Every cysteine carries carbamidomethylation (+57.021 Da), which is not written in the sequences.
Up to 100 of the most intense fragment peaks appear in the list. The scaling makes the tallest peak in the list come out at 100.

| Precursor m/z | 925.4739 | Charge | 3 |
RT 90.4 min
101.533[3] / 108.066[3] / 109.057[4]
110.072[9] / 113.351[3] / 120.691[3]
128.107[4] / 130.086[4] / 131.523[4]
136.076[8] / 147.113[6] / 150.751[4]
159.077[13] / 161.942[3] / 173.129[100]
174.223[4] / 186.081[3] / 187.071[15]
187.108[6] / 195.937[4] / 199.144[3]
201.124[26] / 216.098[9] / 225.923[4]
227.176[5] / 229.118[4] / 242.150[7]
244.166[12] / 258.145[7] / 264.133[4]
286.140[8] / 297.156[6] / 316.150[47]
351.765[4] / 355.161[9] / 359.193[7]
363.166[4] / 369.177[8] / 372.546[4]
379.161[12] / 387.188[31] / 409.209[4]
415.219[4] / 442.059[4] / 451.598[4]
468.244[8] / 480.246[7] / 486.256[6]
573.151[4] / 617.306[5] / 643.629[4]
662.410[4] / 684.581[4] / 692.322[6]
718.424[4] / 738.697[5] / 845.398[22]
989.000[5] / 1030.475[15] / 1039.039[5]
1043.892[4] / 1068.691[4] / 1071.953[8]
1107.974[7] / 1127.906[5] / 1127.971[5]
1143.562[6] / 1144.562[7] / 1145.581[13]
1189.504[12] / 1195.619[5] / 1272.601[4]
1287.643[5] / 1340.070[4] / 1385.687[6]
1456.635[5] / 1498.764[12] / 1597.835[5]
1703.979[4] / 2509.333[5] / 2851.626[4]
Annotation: 147.113 -> y1 +K, 409.209 -> y3 +FD, 480.246 -> y4 +A, 617.306 -> y5 +H, 845.398 -> y7 +PM, 1030.475 -> y9 +GQ, 1143.562 -> y10 +L, 1272.601 -> y11 +E, 1385.687 -> y12 +L, 1498.764 -> y13 +L, 1597.835 -> y14 +V, 1287.643 -> y23++, 201.124 -> b2 +SI, 316.150 -> b3 +D, 387.188 -> b4 +A, 486.256 -> b5 +V, 130.086 -> y1-NH3, 369.177 -> b4-H2O, 468.244 -> b5-H2O, 173.129 -> a2, 359.193 -> a4, 159.077 -> internal DA-CO, 187.071 -> internal DA, 199.144 -> internal VV, 216.098 -> internal TN, 227.176 -> internal LL, 229.118 -> internal ID, 286.140 -> internal DAV, 379.161 -> internal TNY, 415.219 -> internal VDVT, 110.072 -> immonium H, 136.076 -> immonium Y, 1144.562 -> y10 isotope
Ranking:
- SIDAVVDVTNYVLLELGQPMHAFDK (very high, 99%)
Modifications: none
Chemical formula: C125H196N30O39S
Theoretical neutral mass: 2773.3997 Da
Share of listed intensity explained: 64%
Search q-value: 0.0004
Neutral mass: 2773.400 Da
Residues the ladder does not order: S1-I2, V6-Y11, G17-Q18, P19-M20, F23-D24

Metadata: Organism(s): Escherichia coli. Conditions of this sample: strain: K-12 BW25113; material: cell lysate (soluble high molecular weight proteome); treatment: crosslinked with disuccinimidyl suberate; extract: SEC fractions pooled, SCX and hSAX fractionation; fraction: SCX 18, hSAX 10. Protease for the digest: trypsin. The peptides were measured on Q Exactive.